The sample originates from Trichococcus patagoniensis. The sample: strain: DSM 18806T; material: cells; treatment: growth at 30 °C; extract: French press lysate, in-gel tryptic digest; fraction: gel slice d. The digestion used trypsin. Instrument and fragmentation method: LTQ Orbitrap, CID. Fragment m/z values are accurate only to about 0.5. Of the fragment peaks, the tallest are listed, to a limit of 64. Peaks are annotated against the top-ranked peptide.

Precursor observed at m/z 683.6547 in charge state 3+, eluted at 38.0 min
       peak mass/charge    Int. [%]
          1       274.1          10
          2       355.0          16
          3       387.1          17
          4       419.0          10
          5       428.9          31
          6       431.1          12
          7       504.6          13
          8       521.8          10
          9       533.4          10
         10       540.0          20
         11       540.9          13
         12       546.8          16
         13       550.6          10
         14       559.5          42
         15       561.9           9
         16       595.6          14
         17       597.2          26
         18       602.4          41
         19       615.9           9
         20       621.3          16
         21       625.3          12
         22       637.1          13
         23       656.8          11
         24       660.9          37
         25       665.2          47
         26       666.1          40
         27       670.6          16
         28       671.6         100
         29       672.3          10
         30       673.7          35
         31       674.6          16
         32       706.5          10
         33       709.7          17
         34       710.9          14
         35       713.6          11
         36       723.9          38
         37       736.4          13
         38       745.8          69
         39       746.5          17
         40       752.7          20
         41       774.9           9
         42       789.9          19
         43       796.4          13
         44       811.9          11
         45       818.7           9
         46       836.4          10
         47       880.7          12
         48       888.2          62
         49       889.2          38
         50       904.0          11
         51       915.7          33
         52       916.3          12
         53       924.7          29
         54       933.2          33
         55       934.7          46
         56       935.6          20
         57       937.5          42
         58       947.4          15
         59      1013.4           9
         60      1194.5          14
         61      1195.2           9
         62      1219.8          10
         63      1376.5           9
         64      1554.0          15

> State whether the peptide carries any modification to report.
Yes. Modification(s): oxidation on M9.

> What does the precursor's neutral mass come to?
Take the m/z, subtract 1.00728, multiply what remains by 3, and you get 2047.942 Da.

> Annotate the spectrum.
274.1 -> y2 +VR; 387.1 -> y3 +L; 602.4 -> y5 +SQ; 673.7 -> y6 +A; 836.4 -> y7 +Y; 419.0 -> y7++; 796.4 -> y13++; 621.3 -> b5; 736.4 -> b6 +D; 1376.5 -> b11; 888.2 -> b15++; 674.6 -> y6 13C

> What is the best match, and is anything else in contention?
TVAWYDNEM(ox)SYASQLVR [99%]